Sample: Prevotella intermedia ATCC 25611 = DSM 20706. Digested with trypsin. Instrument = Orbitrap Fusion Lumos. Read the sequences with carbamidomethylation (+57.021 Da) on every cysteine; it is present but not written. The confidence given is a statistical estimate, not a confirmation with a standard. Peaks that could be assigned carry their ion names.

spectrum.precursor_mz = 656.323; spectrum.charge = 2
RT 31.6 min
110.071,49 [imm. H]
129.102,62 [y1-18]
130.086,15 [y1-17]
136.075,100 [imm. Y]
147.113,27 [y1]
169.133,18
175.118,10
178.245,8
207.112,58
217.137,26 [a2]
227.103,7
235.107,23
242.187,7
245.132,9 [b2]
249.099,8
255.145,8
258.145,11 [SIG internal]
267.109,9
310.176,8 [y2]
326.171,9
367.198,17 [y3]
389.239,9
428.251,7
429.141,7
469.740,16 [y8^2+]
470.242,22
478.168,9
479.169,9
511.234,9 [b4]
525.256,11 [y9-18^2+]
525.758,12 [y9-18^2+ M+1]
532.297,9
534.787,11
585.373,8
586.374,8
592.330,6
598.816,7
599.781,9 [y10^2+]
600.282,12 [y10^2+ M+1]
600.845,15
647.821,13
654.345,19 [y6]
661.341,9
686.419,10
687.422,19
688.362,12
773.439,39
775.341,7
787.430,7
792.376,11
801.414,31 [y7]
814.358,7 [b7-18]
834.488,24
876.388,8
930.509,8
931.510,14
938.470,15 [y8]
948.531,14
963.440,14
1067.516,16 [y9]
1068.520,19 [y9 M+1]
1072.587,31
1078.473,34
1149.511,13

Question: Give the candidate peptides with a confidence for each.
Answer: IMEHFSSIGYK
Probability: 99%

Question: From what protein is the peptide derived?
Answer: NadR/Ttd14 AAA domain-containing protein (PI172_1099, A0AAD1F799), residues 23 to 33; number of other genes with the same peptide: 8.

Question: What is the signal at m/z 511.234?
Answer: mz=511.234; ion=b4; description=the first 4 residues (IMEH), charge 1+